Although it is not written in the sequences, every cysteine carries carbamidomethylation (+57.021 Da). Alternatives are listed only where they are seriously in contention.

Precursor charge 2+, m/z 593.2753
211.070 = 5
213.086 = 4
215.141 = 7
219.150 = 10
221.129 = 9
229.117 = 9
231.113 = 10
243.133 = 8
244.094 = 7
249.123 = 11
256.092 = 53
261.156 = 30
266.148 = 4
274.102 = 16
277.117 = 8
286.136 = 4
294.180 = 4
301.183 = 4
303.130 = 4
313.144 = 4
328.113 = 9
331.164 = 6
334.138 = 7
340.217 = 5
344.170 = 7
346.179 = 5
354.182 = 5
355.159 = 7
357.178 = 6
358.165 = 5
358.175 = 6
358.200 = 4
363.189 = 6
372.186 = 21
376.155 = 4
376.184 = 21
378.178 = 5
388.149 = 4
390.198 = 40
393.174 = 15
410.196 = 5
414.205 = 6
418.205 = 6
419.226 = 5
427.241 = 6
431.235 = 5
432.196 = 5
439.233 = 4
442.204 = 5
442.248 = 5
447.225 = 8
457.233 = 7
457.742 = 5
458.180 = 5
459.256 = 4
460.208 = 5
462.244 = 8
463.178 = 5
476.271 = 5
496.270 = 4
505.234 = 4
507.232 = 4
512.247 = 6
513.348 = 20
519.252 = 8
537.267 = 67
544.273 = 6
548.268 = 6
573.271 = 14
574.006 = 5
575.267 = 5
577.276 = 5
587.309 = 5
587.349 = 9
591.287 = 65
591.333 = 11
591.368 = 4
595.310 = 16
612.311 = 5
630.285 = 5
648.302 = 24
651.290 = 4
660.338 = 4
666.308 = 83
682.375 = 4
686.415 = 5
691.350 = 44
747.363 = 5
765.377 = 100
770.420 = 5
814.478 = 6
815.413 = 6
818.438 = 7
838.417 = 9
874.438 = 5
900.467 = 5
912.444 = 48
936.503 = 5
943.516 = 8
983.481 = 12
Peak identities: 261.156 is y(3) +GGK; 390.198 is y(4) +E; 537.267 is y(5) +F; 666.308 is y(6) +E; 765.377 is y(7) +V; 912.444 is y(8) +F; 983.481 is y(9) +A; 274.102 is b(3) +DSA; 372.186 is y(4)-H2O; 519.252 is y(5)-H2O; 648.302 is y(6)-H2O; 747.363 is y(7)-H2O; 256.092 is b(3)-H2O; 229.117 is internal VE; 244.094 is internal EGG; 249.123 is internal EF-CO; 277.117 is internal EF; 334.138 is internal FEG; 358.175 is internal FVE-H2O; 376.184 is internal FVE; 447.225 is internal AFVE; 463.178 is internal EFEG
Top candidate: DSAFVEFEGGK - 0.99
Mods: none
Formula: C53H76N12O19
Monoisotopic mass: 1184.5350 Da
Precursor error: +0.9 ppm
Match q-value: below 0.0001
Observed mass: 1184.536 Da
Order taken from the database: D1-S2, G9-K11

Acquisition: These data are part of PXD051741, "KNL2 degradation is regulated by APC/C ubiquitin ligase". Species: Arabidopsis thaliana. Recorded for this sample: extract: IgG bead affinity purification, in-gel tryptic digest. Enzyme: trypsin. Analysis was carried out on maXis.